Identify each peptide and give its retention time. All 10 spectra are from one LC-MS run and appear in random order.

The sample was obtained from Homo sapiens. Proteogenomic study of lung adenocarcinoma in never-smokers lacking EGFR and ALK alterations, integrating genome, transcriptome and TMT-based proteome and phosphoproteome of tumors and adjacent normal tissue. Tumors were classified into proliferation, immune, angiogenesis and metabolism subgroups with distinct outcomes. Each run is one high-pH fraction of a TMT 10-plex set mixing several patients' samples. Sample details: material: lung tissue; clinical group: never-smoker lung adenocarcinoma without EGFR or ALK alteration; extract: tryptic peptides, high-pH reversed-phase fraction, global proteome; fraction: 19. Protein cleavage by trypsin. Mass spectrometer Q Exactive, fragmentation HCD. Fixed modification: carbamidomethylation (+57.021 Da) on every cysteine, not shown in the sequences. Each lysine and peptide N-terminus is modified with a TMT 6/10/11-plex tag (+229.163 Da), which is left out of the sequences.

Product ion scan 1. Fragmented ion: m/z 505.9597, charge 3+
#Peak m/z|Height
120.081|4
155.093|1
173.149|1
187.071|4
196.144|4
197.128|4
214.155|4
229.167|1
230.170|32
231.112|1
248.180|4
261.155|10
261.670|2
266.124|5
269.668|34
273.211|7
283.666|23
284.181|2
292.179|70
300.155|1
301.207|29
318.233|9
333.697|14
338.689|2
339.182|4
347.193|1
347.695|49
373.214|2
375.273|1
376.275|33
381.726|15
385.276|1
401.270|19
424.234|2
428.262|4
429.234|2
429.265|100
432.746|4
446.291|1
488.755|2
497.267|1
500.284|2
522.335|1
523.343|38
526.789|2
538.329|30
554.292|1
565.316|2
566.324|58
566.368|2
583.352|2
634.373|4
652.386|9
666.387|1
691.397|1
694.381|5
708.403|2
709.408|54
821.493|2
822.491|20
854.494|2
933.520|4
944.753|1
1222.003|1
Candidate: AQHQLGEFK (99%)
Annotation:
  120.081 F immonium
  187.071 internal-GE
  230.170 tag ion
  266.124 internal-QH
  273.211 a1
  283.666 b3++
  300.155 internal-LGE
  301.207 b1
  338.689 b4-H2O++
  339.182 b4-NH3++
  347.695 b4++
  376.275 y1
  401.270 a2
  424.234 b6-NH3++
  429.265 b2
  432.746 b6++
  488.755 b7-NH3++
  497.267 b7++
  500.284 precursor-NH3+++
  523.343 y2
  538.329 a3
  566.324 b3
  634.373 y3-H2O
  652.386 y3
  666.387 a4
  691.397 y4-H2O
  694.381 b4
  709.408 y4
  822.491 y5
  933.520 y6-NH3
Elution time: 103.1 minutes

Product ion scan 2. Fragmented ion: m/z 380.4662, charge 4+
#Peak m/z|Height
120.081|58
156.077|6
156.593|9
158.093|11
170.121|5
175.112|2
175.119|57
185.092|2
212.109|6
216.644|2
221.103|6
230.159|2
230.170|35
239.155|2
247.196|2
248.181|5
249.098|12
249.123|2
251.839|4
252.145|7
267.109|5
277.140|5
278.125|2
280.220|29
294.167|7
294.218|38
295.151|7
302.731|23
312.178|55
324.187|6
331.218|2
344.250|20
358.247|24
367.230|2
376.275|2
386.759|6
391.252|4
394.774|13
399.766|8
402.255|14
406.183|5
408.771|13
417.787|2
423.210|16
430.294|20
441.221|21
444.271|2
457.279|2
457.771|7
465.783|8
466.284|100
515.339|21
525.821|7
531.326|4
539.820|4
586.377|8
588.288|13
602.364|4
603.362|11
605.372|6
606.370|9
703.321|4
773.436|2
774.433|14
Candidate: KQTDFEHR (99%)
Annotation:
  120.081 F immonium
  156.593 y2++
  158.093 y1-NH3
  175.119 y1
  212.109 y3-H2O++
  230.170 tag ion
  249.098 internal-EH-H2O
  267.109 internal-EH
  294.167 y2-H2O
  294.218 b1++
  295.151 y2-NH3
  312.178 y2
  358.247 b2++
  399.766 b3-H2O++
  408.771 b3++
  423.210 y3-H2O
  441.221 y3
  457.279 b4-H2O++
  457.771 b4-NH3++
  466.284 b4++
  539.820 b5++
  588.288 y4
  703.321 y5
Elution time: 76.2 minutes

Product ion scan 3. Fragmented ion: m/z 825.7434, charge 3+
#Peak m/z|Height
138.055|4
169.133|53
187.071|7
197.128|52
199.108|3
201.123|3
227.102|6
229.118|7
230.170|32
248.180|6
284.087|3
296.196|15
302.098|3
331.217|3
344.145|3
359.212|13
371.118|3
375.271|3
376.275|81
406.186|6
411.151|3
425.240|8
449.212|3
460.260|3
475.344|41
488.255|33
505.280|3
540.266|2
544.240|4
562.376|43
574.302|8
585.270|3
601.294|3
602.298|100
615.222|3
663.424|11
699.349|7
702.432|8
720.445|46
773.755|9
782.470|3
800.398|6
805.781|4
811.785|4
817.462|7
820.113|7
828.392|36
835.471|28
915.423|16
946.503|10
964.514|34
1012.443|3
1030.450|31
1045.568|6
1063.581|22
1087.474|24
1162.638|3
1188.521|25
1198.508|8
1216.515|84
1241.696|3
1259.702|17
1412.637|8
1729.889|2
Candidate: EENPESDGEPVVEDGTSVK (99%)
Annotation:
  169.133 internal-PV-CO
  187.071 internal-GE
  197.128 internal-PV
  199.108 internal-PE-CO
  201.123 internal-VE-CO
  227.102 internal-PE
  229.118 internal-VE
  230.170 tag ion
  284.087 internal-DGE-H2O
  296.196 internal-PVV
  302.098 internal-DGE
  331.217 a1
  344.145 internal-VED
  359.212 b1
  376.275 y1
  425.240 internal-EPVV
  460.260 a2
  475.344 y2
  488.255 b2
  540.266 internal-PVVED
  562.376 y3
  574.302 a3
  585.270 b3-NH3
  602.298 b3
  615.222 internal-PESDGE
  663.424 y4
  699.349 b4
  702.432 y5-H2O
  720.445 y5
  800.398 a5
  817.462 y6-H2O
  828.392 b5
  835.471 y6
  915.423 b6
  946.503 y7-H2O
  964.514 y7
  1012.443 b7-H2O
  1030.450 b7
  1045.568 y8-H2O
  1063.581 y8
  1087.474 b8
  1188.521 a9
  1198.508 b9-H2O
  1216.515 b9
  1241.696 y10-H2O
  1259.702 y10
  1412.637 b11
Elution time: 123.5 minutes

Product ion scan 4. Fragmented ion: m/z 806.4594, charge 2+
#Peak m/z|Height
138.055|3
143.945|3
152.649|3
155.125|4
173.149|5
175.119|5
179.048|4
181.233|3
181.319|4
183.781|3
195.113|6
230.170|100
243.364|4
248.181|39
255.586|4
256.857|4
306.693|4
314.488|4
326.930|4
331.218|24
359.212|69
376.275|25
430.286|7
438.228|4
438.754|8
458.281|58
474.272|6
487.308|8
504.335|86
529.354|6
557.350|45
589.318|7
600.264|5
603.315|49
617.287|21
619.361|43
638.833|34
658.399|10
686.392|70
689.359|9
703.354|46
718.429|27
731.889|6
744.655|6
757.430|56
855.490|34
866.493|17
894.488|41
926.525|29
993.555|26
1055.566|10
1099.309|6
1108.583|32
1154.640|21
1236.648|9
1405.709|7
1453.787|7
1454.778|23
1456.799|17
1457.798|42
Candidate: EVVEAHVDQK (99%)
Annotation:
  230.170 tag ion
  331.218 a1
  359.212 b1
  376.275 y1
  430.286 a2
  458.281 b2
  487.308 y2-NH3
  504.335 y2
  529.354 a3
  557.350 b3
  619.361 y3
  658.399 a4
  686.392 b4
  718.429 y4
  757.430 b5
  855.490 y5
  866.493 a6
  894.488 b6
  926.525 y6
  993.555 b7
  1055.566 y7
  1108.583 b8
  1154.640 y8
  1236.648 b9
Elution time: 98.5 minutes

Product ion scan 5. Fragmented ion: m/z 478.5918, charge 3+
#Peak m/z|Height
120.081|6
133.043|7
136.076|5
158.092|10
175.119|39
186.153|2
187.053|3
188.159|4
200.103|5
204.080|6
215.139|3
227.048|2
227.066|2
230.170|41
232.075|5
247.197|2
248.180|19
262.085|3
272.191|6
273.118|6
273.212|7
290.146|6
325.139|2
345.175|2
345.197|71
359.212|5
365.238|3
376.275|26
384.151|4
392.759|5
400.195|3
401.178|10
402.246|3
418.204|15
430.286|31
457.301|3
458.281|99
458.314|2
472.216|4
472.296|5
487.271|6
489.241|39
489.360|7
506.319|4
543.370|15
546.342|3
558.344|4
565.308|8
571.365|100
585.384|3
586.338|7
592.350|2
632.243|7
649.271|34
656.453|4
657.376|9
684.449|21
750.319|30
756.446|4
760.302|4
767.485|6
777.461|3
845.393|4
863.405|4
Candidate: DLLLTCAQDR (99%)
Annotation:
  133.043 C(cam) immonium
  158.092 y1-NH3
  175.119 y1
  200.103 internal-AQ
  204.080 internal-CA-CO
  215.139 internal-LT
  230.170 tag ion
  232.075 internal-CA
  262.085 internal-TC
  273.118 y2-NH3
  290.146 y2
  325.139 y5++
  345.197 b1
  400.195 y3-H2O
  401.178 y3-NH3
  418.204 y3
  430.286 a2
  458.281 b2
  472.216 y4-NH3
  489.241 y4
  543.370 a3
  571.365 b3
  632.243 y5-NH3
  649.271 y5
  656.453 a4
  684.449 b4
  750.319 y6
  767.485 b5-H2O
  845.393 y7-H2O
  863.405 y7
Elution time: 137.7 minutes

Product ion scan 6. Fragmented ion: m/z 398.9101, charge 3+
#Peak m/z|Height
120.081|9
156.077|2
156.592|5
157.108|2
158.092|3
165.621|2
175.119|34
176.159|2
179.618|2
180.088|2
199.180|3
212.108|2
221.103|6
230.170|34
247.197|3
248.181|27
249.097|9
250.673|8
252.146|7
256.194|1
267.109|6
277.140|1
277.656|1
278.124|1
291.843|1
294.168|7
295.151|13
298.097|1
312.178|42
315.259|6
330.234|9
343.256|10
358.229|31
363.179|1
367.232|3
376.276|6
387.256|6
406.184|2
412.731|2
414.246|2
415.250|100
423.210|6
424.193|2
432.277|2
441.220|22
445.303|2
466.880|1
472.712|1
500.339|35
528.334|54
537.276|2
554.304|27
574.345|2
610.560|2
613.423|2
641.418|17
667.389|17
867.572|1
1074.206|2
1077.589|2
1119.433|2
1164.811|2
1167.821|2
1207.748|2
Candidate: QGILLEHR (99%)
Annotation:
  156.592 y2++
  157.108 y1-H2O
  158.092 y1-NH3
  175.119 y1
  212.108 y3-H2O++
  230.170 tag ion
  249.097 internal-EH-H2O
  267.109 internal-EH
  277.656 y4++
  294.168 y2-H2O
  295.151 y2-NH3
  312.178 y2
  330.234 a1
  358.229 b1
  387.256 a2
  415.250 b2
  423.210 y3-H2O
  424.193 y3-NH3
  441.220 y3
  500.339 a3
  528.334 b3
  537.276 y4-NH3
  554.304 y4
  613.423 a4
  641.418 b4
  667.389 y5
Elution time: 101.0 minutes

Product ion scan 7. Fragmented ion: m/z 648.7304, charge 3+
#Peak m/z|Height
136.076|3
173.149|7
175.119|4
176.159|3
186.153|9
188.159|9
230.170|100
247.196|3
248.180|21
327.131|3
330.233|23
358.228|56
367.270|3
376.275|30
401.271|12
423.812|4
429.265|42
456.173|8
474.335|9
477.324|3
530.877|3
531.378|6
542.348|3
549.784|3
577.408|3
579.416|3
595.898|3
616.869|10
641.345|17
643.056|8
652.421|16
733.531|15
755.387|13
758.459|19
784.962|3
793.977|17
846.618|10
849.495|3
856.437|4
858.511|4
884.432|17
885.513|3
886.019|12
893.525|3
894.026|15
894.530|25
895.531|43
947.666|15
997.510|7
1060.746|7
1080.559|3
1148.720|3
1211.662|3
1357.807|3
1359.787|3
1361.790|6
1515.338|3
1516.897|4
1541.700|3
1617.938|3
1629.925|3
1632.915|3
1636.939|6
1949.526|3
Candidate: QAPDNEITIKK (99%)
Annotation:
  230.170 tag ion
  327.131 internal-PDN
  330.233 a1
  358.228 b1
  367.270 y2++
  376.275 y1
  401.271 a2
  423.812 y3++
  429.265 b2
  456.173 internal-PDNE
  474.335 y4++
  530.877 y5++
  641.345 b4
  643.056 precursor-NH3+++
  652.421 y7++
  733.531 y2
  755.387 b5
  758.459 y9++
  784.962 b10++
  793.977 y10++
  846.618 y3
  856.437 a6
  884.432 b6
  947.666 y4
  997.510 b7
  1060.746 y5
  1080.559 b8-H2O
Elution time: 115.9 minutes

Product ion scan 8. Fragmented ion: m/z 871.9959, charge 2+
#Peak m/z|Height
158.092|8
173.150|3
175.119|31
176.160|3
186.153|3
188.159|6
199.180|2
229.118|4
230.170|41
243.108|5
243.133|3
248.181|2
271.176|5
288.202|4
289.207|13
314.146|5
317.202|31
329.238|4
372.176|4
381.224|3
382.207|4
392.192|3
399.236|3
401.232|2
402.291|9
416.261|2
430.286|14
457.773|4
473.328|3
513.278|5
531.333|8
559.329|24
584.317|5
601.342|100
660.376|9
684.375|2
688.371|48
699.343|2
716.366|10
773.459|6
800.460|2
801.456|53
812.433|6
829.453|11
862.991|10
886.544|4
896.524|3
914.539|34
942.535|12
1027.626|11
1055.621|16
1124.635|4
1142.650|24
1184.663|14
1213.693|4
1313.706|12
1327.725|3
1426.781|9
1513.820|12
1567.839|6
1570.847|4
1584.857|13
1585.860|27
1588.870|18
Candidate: SLEELLLDANQLR (99%)
Annotation:
  158.092 y1-NH3
  175.119 y1
  229.118 internal-LD
  230.170 tag ion
  243.108 internal-NQ
  243.133 internal-LE
  271.176 y2-NH3
  288.202 y2
  289.207 a1
  314.146 internal-ANQ
  317.202 b1
  372.176 internal-LEE
  399.236 y3-NH3
  402.291 a2
  416.261 y3
  430.286 b2
  513.278 y4-NH3
  531.333 a3
  559.329 b3
  584.317 y5-NH3
  601.342 y5
  660.376 a4
  688.371 b4
  699.343 y6-NH3
  716.366 y6
  773.459 a5
  801.456 b5
  812.433 y7-NH3
  829.453 y7
  862.991 precursor-H2O++
  886.544 a6
  896.524 b6-H2O
  914.539 b6
  942.535 y8
  1027.626 b7
  1055.621 y9
  1124.635 b8-H2O
  1142.650 b8
  1184.663 y10
  1213.693 b9
  1313.706 y11
  1327.725 b10
  1426.781 y12
Elution time: 175.1 minutes

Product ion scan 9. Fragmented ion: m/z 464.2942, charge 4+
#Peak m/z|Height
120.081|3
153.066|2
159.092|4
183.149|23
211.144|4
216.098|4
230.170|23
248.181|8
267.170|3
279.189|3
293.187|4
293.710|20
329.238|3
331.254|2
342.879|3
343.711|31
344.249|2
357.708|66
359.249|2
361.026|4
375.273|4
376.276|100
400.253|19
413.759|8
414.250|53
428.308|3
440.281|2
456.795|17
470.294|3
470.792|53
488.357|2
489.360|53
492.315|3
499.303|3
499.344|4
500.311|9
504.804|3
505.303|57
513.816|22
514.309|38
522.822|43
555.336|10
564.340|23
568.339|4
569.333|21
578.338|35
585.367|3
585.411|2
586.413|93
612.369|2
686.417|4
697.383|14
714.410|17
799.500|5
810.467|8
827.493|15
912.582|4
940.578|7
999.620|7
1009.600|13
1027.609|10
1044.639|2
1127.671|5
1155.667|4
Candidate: RAQEILSQLPIK (99%)
Annotation:
  183.149 internal-LP-CO
  211.144 internal-LP
  216.098 internal-SQ
  230.170 tag ion
  293.187 b3++
  293.710 y3++
  357.708 b4++
  359.249 y1-NH3
  376.276 y1
  414.250 b5++
  440.281 b2-NH3
  470.792 b6++
  489.360 y2
  505.303 b7-H2O++
  514.309 b7++
  568.339 b3-NH3
  569.333 b8-H2O++
  578.338 b8++
  585.367 b3
  586.413 y3
  686.417 a4
  697.383 b4-NH3
  714.410 b4
  799.500 a5
  810.467 b5-NH3
  827.493 b5
  912.582 a6
  940.578 b6
  999.620 a7
  1009.600 b7-H2O
  1027.609 b7
  1127.671 a8
  1155.667 b8
Elution time: 147.5 minutes

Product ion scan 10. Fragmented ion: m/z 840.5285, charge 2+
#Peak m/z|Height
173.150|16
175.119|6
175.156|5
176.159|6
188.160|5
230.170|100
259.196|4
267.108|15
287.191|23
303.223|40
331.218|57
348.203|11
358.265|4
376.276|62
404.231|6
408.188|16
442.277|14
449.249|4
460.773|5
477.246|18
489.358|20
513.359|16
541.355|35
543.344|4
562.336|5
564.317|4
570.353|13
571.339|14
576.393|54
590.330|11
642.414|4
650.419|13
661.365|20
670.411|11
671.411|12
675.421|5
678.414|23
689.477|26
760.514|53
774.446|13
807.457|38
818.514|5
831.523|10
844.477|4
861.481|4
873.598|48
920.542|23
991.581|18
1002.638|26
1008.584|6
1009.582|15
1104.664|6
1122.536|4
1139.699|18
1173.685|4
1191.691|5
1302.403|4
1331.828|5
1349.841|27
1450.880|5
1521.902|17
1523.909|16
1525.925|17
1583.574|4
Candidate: TPLHEIALSIK (99%)
Annotation:
  230.170 tag ion
  267.108 internal-HE
  303.223 a1
  331.218 b1
  348.203 internal-PLH
  358.265 y1-H2O
  376.276 y1
  404.231 b5++
  460.773 b6++
  477.246 internal-PLHE
  489.358 y2
  513.359 a3
  541.355 b3
  570.353 y8++
  576.393 y3
  590.330 internal-PLHEI
  650.419 a4
  661.365 internal-PLHEIA
  675.421 y10++
  678.414 b4
  689.477 y4
  760.514 y5
  807.457 b5
  831.523 precursor-H2O++
  873.598 y6
  920.542 b6
  991.581 b7
  1002.638 y7
  1104.664 b8
  1139.699 y8
  1173.685 b9-H2O
  1191.691 b9
  1331.828 y10-H2O
  1349.841 y10
Likely also present: GVGGAVPGAVLEPVAR, 2+, precursor 839.50. Ions: y1 175.119, y4 442.277, b5 571.339, b6 670.411, y10 1008.584
Elution time: 144.4 minutes